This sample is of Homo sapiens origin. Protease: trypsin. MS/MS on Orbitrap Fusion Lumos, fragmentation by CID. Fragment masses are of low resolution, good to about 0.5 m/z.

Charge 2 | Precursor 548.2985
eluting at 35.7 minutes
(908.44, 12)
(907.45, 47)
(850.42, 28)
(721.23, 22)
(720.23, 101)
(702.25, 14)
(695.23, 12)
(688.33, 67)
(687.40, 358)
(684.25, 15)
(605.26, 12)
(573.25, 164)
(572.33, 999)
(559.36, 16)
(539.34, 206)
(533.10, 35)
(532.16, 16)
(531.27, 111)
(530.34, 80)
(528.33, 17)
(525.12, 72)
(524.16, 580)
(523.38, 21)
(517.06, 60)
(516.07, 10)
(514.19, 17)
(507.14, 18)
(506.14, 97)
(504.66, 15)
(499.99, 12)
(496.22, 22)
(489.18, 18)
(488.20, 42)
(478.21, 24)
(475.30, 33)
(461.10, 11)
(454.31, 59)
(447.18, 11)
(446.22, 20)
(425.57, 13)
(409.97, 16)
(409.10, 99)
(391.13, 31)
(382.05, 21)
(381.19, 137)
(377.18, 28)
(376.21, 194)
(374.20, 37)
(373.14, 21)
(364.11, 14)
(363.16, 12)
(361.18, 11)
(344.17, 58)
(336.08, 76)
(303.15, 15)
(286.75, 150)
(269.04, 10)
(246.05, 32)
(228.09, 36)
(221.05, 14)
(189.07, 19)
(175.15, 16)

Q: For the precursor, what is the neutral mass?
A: From (m/z − 1.00728) × 2 we get 1094.582 Da.

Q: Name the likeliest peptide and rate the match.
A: STGYDPVK[TMT6plex] - confident

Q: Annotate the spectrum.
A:
m/z 228.09: b3-H2O
m/z 246.05: b3
m/z 344.17: y4++
m/z 376.21: y1
m/z 377.18: y1 M+1
m/z 381.19: a4
m/z 391.13: b4-H2O
m/z 409.10: b4
m/z 409.97: b4 M+1
m/z 454.31: y6++
m/z 475.30: y2
m/z 506.14: b5-H2O
m/z 507.14: b5-H2O M+1
m/z 524.16: b5
m/z 525.12: b5 M+1
m/z 539.34: precursor-H2O++
m/z 572.33: y3
m/z 573.25: y3 M+1
m/z 687.40: y4
m/z 688.33: y4 M+1
m/z 720.23: b7
m/z 721.23: b7 M+1
m/z 850.42: y5
m/z 907.45: y6
m/z 908.44: y6 M+1

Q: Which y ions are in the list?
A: y1, y2, y3, y4, y5 and y6.